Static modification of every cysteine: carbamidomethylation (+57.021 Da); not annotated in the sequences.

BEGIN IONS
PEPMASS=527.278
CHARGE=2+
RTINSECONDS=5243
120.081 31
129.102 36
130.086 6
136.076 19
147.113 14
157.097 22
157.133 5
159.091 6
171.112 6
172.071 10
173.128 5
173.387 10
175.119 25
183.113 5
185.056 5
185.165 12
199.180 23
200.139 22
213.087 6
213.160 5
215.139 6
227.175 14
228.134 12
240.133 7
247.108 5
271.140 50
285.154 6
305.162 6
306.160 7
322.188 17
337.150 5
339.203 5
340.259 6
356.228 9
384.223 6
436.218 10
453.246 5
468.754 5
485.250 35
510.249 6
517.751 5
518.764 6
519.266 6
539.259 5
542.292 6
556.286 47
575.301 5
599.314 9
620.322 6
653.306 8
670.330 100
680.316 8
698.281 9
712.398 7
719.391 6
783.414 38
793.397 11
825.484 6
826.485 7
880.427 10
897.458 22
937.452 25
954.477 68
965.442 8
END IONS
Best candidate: VGNLNAYFR (confidence 99%)
PTMs: none
Molecular formula: C48H72N14O13
Calculated mass: 1052.5403 Da
Share of listed intensity explained: 69%
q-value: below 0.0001
Ions assigned:
m/z 120.081: Imm-F
m/z 129.102: a2
m/z 136.076: Imm-Y
m/z 157.097: b2
m/z 172.071: int GN
m/z 175.119: y1
m/z 200.139: int NL-CO
m/z 228.134: int NL
m/z 271.140: b3
m/z 285.154: int GNL
m/z 305.162: y2-NH3
m/z 322.188: y2
m/z 356.228: a4
m/z 384.223: b4
m/z 485.250: y3
m/z 518.764: parent-NH3^2
m/z 519.266: parent-NH3^2 isotope
m/z 539.259: y4-NH3
m/z 556.286: y4
m/z 653.306: y5-NH3
m/z 670.330: y5
m/z 783.414: y6
m/z 880.427: y7-NH3
m/z 897.458: y7
m/z 937.452: y8-NH3
m/z 954.477: y8

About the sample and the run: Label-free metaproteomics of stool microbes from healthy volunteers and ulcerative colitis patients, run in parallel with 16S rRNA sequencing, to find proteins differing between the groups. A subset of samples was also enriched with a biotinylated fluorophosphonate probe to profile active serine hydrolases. Sample conditions: organism: human gut microbiota; material: fecal microbes (stool). Proteins were subjected to digestion with trypsin. Run on Orbitrap Fusion, fragmented with HCD.